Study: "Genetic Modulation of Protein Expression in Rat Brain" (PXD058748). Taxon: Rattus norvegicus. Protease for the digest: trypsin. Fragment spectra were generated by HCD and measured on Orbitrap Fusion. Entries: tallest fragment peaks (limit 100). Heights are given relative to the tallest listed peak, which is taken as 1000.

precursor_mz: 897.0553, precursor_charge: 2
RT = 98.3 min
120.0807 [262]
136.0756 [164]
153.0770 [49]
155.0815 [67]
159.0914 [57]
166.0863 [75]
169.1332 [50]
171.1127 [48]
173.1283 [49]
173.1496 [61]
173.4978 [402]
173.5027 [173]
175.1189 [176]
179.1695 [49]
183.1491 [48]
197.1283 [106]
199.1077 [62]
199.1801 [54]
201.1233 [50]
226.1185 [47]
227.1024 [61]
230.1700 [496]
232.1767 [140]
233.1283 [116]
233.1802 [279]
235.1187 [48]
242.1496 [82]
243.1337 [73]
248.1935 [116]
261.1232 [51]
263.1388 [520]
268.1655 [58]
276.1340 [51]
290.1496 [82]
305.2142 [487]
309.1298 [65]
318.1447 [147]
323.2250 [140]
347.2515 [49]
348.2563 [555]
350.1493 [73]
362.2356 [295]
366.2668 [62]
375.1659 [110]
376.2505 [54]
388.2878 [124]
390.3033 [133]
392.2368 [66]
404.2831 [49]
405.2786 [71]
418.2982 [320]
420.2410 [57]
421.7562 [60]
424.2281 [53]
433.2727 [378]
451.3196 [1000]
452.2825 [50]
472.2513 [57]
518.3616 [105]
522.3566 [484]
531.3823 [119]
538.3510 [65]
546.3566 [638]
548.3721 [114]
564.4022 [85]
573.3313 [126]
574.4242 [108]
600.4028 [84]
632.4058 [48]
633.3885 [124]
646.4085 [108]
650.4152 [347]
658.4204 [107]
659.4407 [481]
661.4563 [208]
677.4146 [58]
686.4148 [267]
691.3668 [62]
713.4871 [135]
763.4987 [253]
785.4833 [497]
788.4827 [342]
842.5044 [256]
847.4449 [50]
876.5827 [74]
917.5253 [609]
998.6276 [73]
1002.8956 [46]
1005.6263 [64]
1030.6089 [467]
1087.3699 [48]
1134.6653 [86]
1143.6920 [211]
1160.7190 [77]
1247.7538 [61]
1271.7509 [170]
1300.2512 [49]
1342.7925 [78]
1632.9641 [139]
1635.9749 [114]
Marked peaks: 305.2142 tag ion | 362.2356 b1 | 405.2786 a2 | 433.2727 b2 | 451.3196 y1 | 518.3616 a3 | 522.3566 y2 | 546.3566 b3 | 632.4058 y3-H2O | 633.3885 y3-NH3 | 650.4152 y3 | 659.4407 b4 | 763.4987 y4 | 788.4827 b5 | 876.5827 y5 | 917.5253 b6 | 1005.6263 y6 | 1030.6089 b7 | 1134.6653 y7 | 1143.6920 b8 | 1247.7538 y8 | 1271.7509 b9 | 1342.7925 b10
Sequence: (+304.21)-GALIEELLQAK(+304.21) [0.99]
Mods: a TMTpro tag on the N-terminus and a TMTpro tag on K11 | Chemical formula: C69[13C]14H143N15[15N]4O23 | Precursor error: +0.3 ppm | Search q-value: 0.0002 | Taxon: Rattus norvegicus